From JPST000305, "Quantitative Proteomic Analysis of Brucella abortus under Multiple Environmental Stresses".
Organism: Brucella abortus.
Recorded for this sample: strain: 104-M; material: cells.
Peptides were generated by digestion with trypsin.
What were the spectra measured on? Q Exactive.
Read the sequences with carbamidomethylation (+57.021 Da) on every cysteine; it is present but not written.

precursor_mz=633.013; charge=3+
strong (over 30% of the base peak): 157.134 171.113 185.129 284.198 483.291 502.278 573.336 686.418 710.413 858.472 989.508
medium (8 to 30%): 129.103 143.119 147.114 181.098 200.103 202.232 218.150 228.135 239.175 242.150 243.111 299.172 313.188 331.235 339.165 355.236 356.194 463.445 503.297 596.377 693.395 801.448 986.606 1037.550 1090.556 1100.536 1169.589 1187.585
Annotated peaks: 147.114 y1, 218.150 y2, 331.235 y3, 573.336 y6, 686.418 y7, 801.448 y8, 858.472 y9, 989.508 y10, 1090.556 y11, 185.129 b2, 284.198 b3, 355.236 b4, 483.291 b5, 596.377 b6, 710.413 b7, 129.103 y1-H2O, 1169.589 y12-H2O, 693.395 b7-NH3, 157.134 a2, 143.119 AV-CO internal, 171.113 AV internal, 200.103 AQ internal, 228.135 LN internal, 242.150 QL internal, 243.111 AGN internal, 299.172 VAQ internal, 313.188 AQL internal, 356.194 QLN internal
Ranking:
  IAVAQLNPTMGDIAGNLAK	high, 99%
Mods: none
Molecular formula: C82H141N23O26S
Calculated mass: 1896.0139 Da
Share of listed intensity explained: 84%
Cleavages seen: 15 of 18
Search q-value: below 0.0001
Protein match: Glutamine-dependent NAD(+) synthetase (nadE, Q57DB4)
Residues: 4-22
Observed mass: 1896.017 Da